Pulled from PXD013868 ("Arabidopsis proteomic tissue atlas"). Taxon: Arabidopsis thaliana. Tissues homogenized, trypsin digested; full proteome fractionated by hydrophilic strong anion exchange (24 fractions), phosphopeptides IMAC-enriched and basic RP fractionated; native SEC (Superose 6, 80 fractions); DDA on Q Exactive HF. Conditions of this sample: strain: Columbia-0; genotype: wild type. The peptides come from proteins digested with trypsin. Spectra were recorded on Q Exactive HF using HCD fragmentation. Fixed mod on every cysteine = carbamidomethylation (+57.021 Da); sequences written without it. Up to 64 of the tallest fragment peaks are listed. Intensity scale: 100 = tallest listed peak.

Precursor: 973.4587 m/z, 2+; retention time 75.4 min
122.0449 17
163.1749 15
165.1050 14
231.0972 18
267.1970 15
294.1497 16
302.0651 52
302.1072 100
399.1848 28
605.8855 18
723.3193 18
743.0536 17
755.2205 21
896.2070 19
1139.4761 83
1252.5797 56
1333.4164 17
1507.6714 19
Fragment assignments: 723.3193 -> y_6, 1139.4761 -> y_10, 1252.5797 -> y_11 +I
Sequence: SYTTQLITAEDGNEFEK
Confidence in the match: tentative, 60%
Next best: something else [tentative, 40%]
Neutral mass: 1944.903 Da